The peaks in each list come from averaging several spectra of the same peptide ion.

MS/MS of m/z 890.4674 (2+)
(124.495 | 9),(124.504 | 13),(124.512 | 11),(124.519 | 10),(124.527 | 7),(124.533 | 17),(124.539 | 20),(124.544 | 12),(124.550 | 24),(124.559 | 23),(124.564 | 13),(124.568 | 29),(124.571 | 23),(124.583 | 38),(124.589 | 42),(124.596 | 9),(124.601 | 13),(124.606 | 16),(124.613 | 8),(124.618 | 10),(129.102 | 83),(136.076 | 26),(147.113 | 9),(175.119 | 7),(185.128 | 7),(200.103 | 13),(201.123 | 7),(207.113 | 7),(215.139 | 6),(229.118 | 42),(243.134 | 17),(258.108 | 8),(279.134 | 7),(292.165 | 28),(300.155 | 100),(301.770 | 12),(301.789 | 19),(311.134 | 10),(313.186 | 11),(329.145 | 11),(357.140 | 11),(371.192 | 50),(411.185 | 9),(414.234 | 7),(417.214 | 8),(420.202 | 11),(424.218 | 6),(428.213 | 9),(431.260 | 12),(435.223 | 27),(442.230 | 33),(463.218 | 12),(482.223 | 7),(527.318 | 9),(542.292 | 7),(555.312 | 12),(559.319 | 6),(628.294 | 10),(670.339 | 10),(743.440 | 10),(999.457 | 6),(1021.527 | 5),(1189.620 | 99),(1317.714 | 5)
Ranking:
1) LDAYKPAYDALQGQVK - almost certain, 99%
Theoretical neutral mass: 1778.9203 Da
Species: Escherichia coli
What each peak is: 300.155 = b3, 1189.620 = y11, 129.102 = y1-H2O, 229.118 = b2, 435.223 = a4, 136.076 = imm Y, 463.218 = b4, 431.260 = y4, 313.186 = ALQ internal, 743.440 = y7, 428.213 = DALQ internal, 147.113 = y1, 414.234 = y4-NH3, 201.123 = a2, 542.292 = y5-NH3, 559.319 = y5, 1021.527 = y9, 1317.714 = y12

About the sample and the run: Derived from Escherichia coli. The peptide ions were fragmented by HCD.